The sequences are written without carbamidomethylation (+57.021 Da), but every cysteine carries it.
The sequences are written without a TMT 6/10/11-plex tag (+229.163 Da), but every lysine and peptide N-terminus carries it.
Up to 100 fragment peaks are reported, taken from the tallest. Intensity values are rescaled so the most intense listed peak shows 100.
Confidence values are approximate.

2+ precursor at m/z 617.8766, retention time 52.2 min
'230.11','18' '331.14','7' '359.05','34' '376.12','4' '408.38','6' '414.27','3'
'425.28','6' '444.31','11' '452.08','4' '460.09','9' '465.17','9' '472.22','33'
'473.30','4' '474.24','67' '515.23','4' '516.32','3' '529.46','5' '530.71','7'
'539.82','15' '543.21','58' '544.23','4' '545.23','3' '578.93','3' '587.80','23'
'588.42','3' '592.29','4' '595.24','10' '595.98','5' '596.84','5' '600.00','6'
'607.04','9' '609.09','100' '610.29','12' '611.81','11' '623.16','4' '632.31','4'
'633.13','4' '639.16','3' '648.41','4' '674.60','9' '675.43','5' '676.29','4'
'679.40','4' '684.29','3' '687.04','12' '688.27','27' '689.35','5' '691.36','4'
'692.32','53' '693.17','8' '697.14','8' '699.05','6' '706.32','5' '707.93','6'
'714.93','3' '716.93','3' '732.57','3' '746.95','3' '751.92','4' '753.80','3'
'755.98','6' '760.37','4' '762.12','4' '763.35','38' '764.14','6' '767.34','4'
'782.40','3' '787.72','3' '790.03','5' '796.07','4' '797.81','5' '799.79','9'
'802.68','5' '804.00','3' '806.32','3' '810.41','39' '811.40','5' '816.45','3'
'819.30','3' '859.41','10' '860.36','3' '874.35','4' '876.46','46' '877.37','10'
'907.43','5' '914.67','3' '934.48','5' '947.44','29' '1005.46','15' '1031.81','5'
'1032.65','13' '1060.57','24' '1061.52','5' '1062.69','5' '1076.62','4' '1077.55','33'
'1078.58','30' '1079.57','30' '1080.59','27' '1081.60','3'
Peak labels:
m/z 609.09: precursor-H2O 2+
m/z 474.24: b7 2+
m/z 543.21: b3
m/z 692.32: y6
m/z 876.46: y8
m/z 810.41: b6
m/z 763.35: y7
m/z 359.05: b1
m/z 472.22: b2
m/z 947.44: b7
m/z 1060.57: b8
m/z 444.31: a2
m/z 859.41: y8-NH3
m/z 877.37: y8 M+1
m/z 595.24: y5
m/z 693.17: y6 M+1
m/z 331.14: a1
m/z 425.28: y3
m/z 811.40: b6 M+1
m/z 1061.52: b8 M+1
m/z 544.23: b3 M+1
m/z 473.30: b2 M+1
m/z 515.23: a3
m/z 679.40: b5-H2O
m/z 860.36: y8-NH3 M+1
Suggested sequence: ELAPGLHLR [confident, 99%]
Monoisotopic mass: 1233.7396 Da | Precursor error: -0.8 ppm | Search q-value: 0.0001 | Observed mass: 1233.739 Da

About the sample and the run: The origin of the sample is Homo sapiens. The protease here was trypsin. Instrument: Orbitrap Fusion; fragmentation: CID. Fragments were measured at unit resolution, so match them within 0.5 m/z.